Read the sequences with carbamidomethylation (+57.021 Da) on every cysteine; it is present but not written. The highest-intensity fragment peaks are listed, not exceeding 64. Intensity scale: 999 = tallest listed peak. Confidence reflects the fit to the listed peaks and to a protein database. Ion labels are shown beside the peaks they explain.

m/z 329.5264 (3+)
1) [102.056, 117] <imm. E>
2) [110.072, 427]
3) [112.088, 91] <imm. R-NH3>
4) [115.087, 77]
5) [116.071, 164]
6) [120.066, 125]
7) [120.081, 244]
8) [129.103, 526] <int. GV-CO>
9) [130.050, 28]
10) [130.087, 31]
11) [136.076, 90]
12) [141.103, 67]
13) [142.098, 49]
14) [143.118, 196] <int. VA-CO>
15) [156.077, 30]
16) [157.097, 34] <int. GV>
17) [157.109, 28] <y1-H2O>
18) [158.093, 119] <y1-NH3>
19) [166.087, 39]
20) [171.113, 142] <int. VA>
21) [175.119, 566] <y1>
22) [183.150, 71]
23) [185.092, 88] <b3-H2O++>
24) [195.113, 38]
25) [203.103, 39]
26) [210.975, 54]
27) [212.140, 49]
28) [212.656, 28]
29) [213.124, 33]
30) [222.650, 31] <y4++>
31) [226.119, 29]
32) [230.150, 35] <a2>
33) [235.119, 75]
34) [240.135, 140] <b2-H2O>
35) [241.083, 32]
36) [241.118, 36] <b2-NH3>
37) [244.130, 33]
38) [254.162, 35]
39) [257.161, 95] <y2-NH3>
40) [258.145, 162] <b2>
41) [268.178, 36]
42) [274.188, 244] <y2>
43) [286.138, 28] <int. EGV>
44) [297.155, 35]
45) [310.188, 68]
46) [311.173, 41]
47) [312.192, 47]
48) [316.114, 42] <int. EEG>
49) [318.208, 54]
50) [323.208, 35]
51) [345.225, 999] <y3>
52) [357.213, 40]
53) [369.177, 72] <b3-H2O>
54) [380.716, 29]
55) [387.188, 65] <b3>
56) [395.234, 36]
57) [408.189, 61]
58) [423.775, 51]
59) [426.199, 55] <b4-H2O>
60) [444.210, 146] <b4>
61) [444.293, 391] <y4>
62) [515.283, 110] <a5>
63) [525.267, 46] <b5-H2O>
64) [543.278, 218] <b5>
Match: KEEGVVAVR, 99%
PTMs: none; Chemical formula: C42H75N13O14; Theoretical neutral mass: 985.5556 Da; Error: +1.7 ppm; Intensity explained: 67%; Backbone bonds with an ion: 7 of 8; Source protein: Eukaryotic translation initiation factor 5A (A0A1I8HX51); Species: Macrostomum lignano; Peptide ends: one end was not made by the enzyme

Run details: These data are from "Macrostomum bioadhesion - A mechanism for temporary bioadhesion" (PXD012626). Sample from Macrostomum lignano. Recorded for this sample: strain: DV1; material: tail tissue; extract: deglycosylated. Proteolytic enzyme: Lys-N. Spectra from Q Exactive, fragmentation method HCD.